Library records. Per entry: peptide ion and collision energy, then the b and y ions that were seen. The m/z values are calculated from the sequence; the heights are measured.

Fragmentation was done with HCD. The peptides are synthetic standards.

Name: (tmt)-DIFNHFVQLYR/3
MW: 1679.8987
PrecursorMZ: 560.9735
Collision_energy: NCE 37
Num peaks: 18
175.1190 190 y1
338.1823 60 y2
345.1971 160 b1
428.7294 350 b5²⁺
451.2664 80 y3
458.2812 260 b2
481.7640 60 y7²⁺
502.2636 90 b6²⁺
551.7978 60 b7²⁺
579.3250 320 y4
605.3496 300 b3
615.8271 40 b8²⁺
678.3933 779 y5
719.3926 999 b4
825.4617 579 y6
856.4515 70 b5
962.5207 60 y7
1076.5636 20 y8

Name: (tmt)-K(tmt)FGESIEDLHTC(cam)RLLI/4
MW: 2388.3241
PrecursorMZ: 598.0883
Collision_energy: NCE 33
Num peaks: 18
132.1019 20 y1
245.1860 10 y2
294.2177 10 b1²⁺
456.7578 150 y7²⁺
460.7839 30 b4²⁺
504.2999 180 b5²⁺
513.2999 240 y8²⁺
538.9679 30 b10³⁺
560.8420 50 b6²⁺
572.6505 20 b11³⁺
625.3633 50 b7²⁺
674.4018 80 y5
682.8768 999 b8²⁺
715.7224 50 b14³⁺
739.4188 180 b9²⁺
753.4171 20 b15³⁺
775.4495 250 y6
912.5084 40 y7

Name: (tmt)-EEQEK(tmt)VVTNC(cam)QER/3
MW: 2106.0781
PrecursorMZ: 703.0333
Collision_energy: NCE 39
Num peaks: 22
175.1190 999 y1
359.2128 400 b1
488.2554 300 b2
551.8109 899 b5²⁺
592.2508 100 y4
601.3451 799 b6²⁺
616.3140 200 b3
650.8793 799 b7²⁺
681.8717 500 y9²⁺
701.4031 300 b8²⁺
706.2937 200 y5
745.3566 300 b4
746.3930 200 y10²⁺
758.4246 400 b9²⁺
807.3414 400 y6
810.4223 300 y11²⁺
838.4399 200 b10²⁺
874.9435 300 y12²⁺
902.4692 200 b11²⁺
906.4098 400 y7
966.9905 599 b12²⁺
1005.4782 200 y8

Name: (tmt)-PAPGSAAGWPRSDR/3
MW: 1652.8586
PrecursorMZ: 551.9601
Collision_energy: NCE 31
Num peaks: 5
175.1190 666 y1
398.2601 166 b2
628.8102 333 y12²⁺
740.3807 999 b13²⁺
838.4620 166 b8

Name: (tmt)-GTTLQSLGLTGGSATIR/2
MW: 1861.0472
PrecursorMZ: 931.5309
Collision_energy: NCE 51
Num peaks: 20
175.1190 919 y1
287.1917 589 b1
288.2030 160 y2
388.2393 719 b2
389.2507 110 y3
460.2878 90 y4
489.2870 999 b3
547.3198 30 y5
602.3711 529 b4
604.3413 30 y6
661.3628 60 y7
687.3910 10 y14²⁺
730.4297 410 b5
762.4105 20 y8
817.4617 230 b6
875.4945 10 y9
930.5458 50 b7
932.5160 20 y10
987.5672 90 b8
1045.6000 10 y11